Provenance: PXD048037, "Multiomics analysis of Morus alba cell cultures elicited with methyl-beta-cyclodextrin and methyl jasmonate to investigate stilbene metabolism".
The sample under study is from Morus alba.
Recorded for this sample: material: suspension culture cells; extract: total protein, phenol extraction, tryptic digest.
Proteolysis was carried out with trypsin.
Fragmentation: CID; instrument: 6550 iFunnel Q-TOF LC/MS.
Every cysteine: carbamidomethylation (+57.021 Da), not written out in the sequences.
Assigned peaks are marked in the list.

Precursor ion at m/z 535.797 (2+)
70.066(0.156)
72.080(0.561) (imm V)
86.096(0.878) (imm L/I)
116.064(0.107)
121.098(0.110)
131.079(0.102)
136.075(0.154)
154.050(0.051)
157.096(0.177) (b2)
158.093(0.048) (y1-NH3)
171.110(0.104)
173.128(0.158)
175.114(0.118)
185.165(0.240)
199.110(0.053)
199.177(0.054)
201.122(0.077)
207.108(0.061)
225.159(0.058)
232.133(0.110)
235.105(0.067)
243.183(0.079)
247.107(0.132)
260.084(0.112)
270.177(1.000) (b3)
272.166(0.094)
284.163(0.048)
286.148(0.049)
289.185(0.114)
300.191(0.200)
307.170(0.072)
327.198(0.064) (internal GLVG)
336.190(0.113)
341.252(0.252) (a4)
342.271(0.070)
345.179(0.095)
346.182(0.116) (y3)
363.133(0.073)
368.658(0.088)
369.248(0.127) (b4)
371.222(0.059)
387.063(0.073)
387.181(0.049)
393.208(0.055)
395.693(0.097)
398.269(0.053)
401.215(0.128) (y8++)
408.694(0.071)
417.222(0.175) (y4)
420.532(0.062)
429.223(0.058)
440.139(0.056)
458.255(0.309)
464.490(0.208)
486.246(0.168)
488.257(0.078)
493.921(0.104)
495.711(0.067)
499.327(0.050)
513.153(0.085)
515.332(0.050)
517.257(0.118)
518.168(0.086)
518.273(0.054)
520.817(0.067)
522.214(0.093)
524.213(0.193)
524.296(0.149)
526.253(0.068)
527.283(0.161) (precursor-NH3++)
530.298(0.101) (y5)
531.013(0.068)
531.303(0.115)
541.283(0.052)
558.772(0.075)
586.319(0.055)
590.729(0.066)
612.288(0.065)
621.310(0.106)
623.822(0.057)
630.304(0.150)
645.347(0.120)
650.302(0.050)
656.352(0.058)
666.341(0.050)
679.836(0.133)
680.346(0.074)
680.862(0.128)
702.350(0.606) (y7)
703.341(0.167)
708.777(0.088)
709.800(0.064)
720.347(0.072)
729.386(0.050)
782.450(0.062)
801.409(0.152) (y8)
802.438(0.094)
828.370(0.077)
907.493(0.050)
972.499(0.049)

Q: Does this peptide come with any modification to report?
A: No, nothing to report.

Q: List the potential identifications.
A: VGLVGDLANGR (prob. 90%)